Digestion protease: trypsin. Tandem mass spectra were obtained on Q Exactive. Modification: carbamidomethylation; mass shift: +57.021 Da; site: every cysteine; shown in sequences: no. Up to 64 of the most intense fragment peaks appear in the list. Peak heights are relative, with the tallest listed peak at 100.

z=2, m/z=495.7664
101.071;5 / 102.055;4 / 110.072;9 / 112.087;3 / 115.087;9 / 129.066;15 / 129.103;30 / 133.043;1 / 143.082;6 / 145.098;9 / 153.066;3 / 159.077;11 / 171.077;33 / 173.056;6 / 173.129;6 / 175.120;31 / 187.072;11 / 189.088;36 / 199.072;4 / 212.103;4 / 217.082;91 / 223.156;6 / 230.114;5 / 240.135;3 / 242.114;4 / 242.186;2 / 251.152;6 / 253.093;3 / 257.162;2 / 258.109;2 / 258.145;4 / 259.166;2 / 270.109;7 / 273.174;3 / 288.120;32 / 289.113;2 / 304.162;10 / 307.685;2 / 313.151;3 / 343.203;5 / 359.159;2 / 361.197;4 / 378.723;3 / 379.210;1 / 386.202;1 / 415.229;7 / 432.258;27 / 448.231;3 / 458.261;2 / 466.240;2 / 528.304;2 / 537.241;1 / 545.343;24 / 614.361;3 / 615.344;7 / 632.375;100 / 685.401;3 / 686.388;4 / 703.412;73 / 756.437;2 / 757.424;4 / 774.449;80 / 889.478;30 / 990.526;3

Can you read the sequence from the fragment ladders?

The precursor ion (m/z 495.7664, charge 2+) has a neutral mass of 989.518 Da.

y series read C-terminus first; origin at water plus a proton (19.018):
y1 175.120: +156.102 = R
y2 304.162: +129.042 = E
y3 432.258: +128.096 = K
y4 545.343: +113.085 = L/I
y5 632.375: +87.032 = S
y6 703.412: +71.037 = A
y7 774.449: +71.037 = A
y8 889.478: +115.029 = D
Last y -> MH+ (whole peptide): 101.05 = T

b fragments, read from the N-terminus, starting with one proton (1.007):
b2 217.082: +216.075 = a gap that fits D + T, or E + S (order open)
b3 288.120: +71.038 = A
b4 359.159: +71.039 = A

It matches TDAASLKER, which is 989.514 Da by calculation. The masses do not tell L from I, so that choice is not read from the ladders.

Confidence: very strong, 99%
Annotation: 102.055 immonium E | 112.087 immonium R-NH3 | 115.087 internal AA-CO | 143.082 internal AA | 159.077 internal AS | 175.120 y1 | 187.072 internal DA | 189.088 a2 | 199.072 b2-H2O | 212.103 internal AAS-H2O | 217.082 b2 | 230.114 internal AAS | 240.135 internal KE-H2O | 242.186 internal LK | 258.109 internal DAA | 258.145 internal KE | 270.109 b3-H2O | 273.174 y4²⁺ | 288.120 b3 | 304.162 y2 | 307.685 y5-H2O²⁺ | 343.203 y6-H2O²⁺ | 359.159 b4 | 378.723 y7-H2O²⁺ | 415.229 y3-NH3 | 432.258 y3 | 458.261 internal SLKE | 545.343 y4 | 614.361 y5-H2O | 615.344 y5-NH3 | 632.375 y5 | 685.401 y6-H2O | 686.388 y6-NH3 | 703.412 y6 | 756.437 y7-H2O | 757.424 y7-NH3 | 774.449 y7 | 889.478 y8 | 990.526 parent